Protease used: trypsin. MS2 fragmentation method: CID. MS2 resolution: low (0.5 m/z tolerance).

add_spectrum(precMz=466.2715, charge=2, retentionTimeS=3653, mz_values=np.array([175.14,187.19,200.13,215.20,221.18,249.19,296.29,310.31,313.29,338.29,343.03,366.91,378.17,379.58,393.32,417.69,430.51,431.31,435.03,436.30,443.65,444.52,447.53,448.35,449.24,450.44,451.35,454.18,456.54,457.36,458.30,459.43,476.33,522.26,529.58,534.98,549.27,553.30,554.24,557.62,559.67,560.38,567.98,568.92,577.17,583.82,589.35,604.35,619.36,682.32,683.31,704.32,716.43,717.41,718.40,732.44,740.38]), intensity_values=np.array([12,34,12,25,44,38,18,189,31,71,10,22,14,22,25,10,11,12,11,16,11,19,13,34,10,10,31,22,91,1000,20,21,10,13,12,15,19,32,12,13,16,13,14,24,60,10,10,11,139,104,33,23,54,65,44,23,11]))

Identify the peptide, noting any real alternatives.
QALPALYR
ID confidence: 99%
Could also be: -

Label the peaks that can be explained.
310.31 y5^2; 313.29 b3; 338.29 y2; 366.91 y6^2; 393.32 b4-NH3; 451.35 y3; 457.36 parent-H2O^2; 619.36 y5; 732.44 y6

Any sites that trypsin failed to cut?
Zero.

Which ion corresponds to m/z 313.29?
Identity of m/z 313.29: b3 - the first 3 residues (QAL), charge 1+.

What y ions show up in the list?
y2, y3, y5 and y6.

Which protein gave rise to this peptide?
FERM domain-containing protein 8 (CGI_10013978, K1QL55), residues 247 to 254; it is shared, with other genes numbering 2.